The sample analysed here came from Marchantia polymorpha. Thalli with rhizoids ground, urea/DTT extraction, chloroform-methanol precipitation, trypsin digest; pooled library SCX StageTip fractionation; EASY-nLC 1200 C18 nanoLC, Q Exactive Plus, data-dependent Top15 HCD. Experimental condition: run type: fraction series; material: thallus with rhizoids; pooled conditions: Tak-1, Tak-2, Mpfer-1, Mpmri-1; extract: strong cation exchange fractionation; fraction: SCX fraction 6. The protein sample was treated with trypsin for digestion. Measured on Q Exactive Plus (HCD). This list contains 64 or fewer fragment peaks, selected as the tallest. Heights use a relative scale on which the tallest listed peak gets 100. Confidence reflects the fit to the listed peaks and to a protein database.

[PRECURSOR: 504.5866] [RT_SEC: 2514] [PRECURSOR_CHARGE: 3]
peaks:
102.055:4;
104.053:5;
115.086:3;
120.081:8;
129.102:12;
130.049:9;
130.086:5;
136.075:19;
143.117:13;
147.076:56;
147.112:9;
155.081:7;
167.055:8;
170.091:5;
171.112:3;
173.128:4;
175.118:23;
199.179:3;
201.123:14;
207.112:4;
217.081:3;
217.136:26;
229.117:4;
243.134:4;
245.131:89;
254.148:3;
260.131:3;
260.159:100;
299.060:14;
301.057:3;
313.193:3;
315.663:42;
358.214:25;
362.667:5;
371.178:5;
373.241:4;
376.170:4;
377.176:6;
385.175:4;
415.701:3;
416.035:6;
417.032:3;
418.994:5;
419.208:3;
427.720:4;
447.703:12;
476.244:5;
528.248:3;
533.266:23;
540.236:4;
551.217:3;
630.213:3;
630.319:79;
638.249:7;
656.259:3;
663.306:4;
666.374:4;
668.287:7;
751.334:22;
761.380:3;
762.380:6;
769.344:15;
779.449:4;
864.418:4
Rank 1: LSSHDQTIPGVSDR
P(correct): 0.99
Modified residues: none
Elemental formula: C62H102N20O24
Calculated mass: 1510.7376 Da
Bonds covered: 8 of 13
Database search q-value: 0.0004
Measured neutral mass: 1510.738 Da
Stretches of unproven order: L1-S2, S3-D5, Q6-T7, S12-D13
Annotated peaks: 155.081 (PG internal), 173.128 (a2), 175.118 (y1), 201.123 (b2), 254.148 (PGV internal), 260.159 (a3), 315.663 (y6^2), 376.170 (b7-H2O^2), 377.176 (y3), 385.175 (b7^2), 476.244 (y4), 533.266 (y5), 540.236 (b5), 630.319 (y6), 751.334 (b7-H2O), 769.344 (b7), 864.418 (b8-H2O)